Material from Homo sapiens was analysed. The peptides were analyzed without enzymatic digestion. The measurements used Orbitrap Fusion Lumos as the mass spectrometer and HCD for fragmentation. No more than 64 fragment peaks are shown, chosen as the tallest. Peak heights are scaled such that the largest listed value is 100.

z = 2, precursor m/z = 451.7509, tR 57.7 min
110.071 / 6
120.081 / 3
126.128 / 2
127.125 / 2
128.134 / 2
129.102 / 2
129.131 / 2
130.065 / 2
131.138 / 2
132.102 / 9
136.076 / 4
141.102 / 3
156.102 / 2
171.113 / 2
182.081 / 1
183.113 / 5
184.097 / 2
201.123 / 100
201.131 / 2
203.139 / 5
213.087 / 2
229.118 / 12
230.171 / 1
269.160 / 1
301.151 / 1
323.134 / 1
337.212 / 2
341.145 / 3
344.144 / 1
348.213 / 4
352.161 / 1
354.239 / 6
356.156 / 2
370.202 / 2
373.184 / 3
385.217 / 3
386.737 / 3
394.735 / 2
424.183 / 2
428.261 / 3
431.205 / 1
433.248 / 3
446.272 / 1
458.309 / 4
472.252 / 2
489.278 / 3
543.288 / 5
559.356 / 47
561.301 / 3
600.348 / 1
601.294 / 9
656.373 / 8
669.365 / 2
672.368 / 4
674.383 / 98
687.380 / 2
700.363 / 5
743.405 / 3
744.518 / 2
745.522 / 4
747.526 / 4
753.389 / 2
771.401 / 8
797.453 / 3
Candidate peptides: {"DLDTRVAL": "99%"}
Mods: none; Elemental formula: C38H67N11O14; Error: +0.4 ppm; Share of listed intensity explained: 75%; Bond coverage: 6 of 7; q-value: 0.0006; Order not fixed by the main ion series: D1-L2
Ions assigned:
m/z 132.102: y1
m/z 171.113: int(VA)
m/z 201.123: a2
m/z 203.139: y2
m/z 229.118: b2
m/z 301.151: b5 2+
m/z 344.144: b3
m/z 373.184: int(DTR)
m/z 428.261: int(TRVA)
m/z 458.309: y4
m/z 472.252: int(DTRV)
m/z 559.356: y5
m/z 601.294: b5
m/z 656.373: y6-H2O
m/z 672.368: a6
m/z 674.383: y6
m/z 700.363: b6
m/z 743.405: a7
m/z 753.389: b7-H2O
m/z 771.401: b7